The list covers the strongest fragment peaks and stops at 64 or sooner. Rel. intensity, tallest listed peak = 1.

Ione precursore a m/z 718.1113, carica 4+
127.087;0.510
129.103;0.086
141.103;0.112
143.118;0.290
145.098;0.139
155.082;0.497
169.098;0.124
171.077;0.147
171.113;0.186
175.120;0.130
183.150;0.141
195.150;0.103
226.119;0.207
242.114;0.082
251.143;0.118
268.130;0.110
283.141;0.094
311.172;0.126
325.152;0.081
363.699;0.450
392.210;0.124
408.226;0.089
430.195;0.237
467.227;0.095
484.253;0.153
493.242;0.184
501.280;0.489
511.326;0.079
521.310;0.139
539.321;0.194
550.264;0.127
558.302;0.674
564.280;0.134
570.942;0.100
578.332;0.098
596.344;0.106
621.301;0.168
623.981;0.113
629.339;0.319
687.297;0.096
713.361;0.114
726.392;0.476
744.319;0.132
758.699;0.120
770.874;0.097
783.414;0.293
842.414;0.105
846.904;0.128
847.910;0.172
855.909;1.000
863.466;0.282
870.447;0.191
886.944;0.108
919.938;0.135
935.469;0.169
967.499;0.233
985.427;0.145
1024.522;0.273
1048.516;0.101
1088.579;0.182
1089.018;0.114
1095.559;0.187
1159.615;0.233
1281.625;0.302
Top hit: unassigned
Precursor neutral mass: 2868.416 Da

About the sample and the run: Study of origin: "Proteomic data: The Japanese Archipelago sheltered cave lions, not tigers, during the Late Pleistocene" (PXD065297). Large felid subfossils from the Japanese Archipelago, long assumed to be tigers, were examined by ancient DNA, palaeoproteomics and radiocarbon dating to resolve their identity. Palaeoproteomics checked ancient bone peptides for lion- or tiger-diagnostic variants, using reference proteomes generated from bones of a modern museum lion and tiger; these runs are the modern reference specimens. Sample details: organism: Panthera tigris; material: bone; setting: modern museum specimen; extract: ammonium bicarbonate extraction, trypsin digestion. The proteins had been digested by trypsin. Instrument = Orbitrap Exploris 480; fragmentation = HCD.